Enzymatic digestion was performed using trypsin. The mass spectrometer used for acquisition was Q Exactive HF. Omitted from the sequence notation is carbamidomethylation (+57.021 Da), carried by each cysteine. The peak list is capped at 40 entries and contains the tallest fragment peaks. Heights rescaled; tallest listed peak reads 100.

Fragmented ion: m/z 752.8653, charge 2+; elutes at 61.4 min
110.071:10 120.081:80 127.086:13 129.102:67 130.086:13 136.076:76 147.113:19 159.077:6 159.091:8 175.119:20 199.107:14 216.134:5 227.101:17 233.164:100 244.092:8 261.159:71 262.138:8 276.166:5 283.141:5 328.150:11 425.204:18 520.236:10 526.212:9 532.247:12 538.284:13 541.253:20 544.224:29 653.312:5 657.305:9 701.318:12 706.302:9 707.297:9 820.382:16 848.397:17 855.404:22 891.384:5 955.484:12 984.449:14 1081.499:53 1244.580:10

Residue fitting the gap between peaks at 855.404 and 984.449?
Peak-to-peak difference 129.045; matches glutamate (E), residue mass 129.043.

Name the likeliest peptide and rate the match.
IFYPETTDIYDK (0.99)

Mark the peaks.
120.081 → F immonium
129.102 → y1-H2O
130.086 → y1-NH3
136.076 → Y immonium
147.113 → y1
199.107 → int PE-CO
227.101 → int PE
233.164 → a2
261.159 → b2
262.138 → y2
328.150 → int PET
425.204 → y3
532.247 → y9-H2O^2
538.284 → y4
541.253 → y9^2
544.224 → int PETTD
653.312 → y5
657.305 → int PETTDI
855.404 → y7
984.449 → y8
1081.499 → y9

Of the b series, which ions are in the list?
b2.

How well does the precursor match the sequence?
Theoretical m/z 752.8639; mass error +1.8 ppm.

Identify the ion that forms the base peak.
m/z 233.164 represents a2, namely the first 2 residues (IF), charge 1+, minus CO.